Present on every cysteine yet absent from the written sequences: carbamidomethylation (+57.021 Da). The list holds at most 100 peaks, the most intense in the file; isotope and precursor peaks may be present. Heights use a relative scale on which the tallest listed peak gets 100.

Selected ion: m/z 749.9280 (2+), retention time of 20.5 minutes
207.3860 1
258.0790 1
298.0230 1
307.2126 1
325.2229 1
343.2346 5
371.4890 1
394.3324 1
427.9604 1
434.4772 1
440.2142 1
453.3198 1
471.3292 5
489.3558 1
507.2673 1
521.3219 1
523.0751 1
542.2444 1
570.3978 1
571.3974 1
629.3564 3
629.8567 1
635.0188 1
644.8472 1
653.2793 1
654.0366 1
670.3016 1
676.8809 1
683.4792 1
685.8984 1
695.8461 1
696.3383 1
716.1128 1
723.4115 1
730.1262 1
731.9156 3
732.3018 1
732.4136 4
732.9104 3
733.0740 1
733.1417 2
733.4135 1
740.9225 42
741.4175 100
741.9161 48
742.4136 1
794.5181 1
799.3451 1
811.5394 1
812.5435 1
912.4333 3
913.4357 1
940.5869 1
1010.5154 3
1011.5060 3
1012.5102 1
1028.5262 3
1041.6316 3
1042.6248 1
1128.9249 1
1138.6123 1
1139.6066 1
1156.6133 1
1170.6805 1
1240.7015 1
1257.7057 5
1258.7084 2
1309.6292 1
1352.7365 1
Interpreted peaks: 343.2346 (y3); 471.3292 (y4); 570.3978 (y5); 683.4792 (y6); 811.5394 (y7); 940.5869 (y8); 1041.6316 (y9); 521.3219 (y9^2+); 1170.6805 (y10); 1257.7057 (y11); 629.3564 (y11^2+); 685.8984 (y12^2+); 1028.5262 (b9); 1156.6133 (b10); 1352.7365 (b12); 676.8809 (b12^2+); 325.2229 (y3-H2O); 453.3198 (y4-H2O); 794.5181 (y7-NH3); 440.2142 (b4-H2O); 542.2444 (b5-NH3); 670.3016 (b6-H2O); 799.3451 (b7-NH3); 912.4333 (b8-NH3); 1010.5154 (b9-H2O); 1011.5060 (b9-NH3); 1138.6123 (b10-H2O); 740.9225 (parent-H2O^2+); 741.4175 (parent-NH3^2+); 571.3974 (y5 iso1); 629.8567 (y11^2+ iso1); 741.9161 (parent-NH3^2+ iso1); 742.4136 (parent-NH3^2+ iso2); 812.5435 (y7 iso1); 913.4357 (b8-NH3 iso1); 1012.5102 (b9-NH3 iso1); 1139.6066 (b10-H2O iso1); 1258.7084 (y11 iso1)
Candidates:
1) QLSETEQLVKPVK (prob. 0.99)
Mods: none
Monoisotopic mass: 1497.8403 Da
Mass error: +0.8 ppm
Matched intensity: 89%
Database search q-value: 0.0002
From protein: Phosphoribosylaminoimidazole-succinocarboxamide synthase (purC, P65891)
Position in protein: 70-82
Organism: Staphylococcus aureus
Order not shown by the fragments: P11-V12

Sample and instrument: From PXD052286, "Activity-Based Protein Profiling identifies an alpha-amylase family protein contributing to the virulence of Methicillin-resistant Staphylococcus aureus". The sample derives from Staphylococcus aureus. Recorded for this sample: strain: USA300 JE2; material: cells; medium: tryptic soy agar with 100 mM MgCl2; time: 24 h growth; extract: streptavidin enrichment of probe-labelled proteins. The enzyme used for digestion was trypsin. Spectra from LTQ Orbitrap, fragmentation method CID.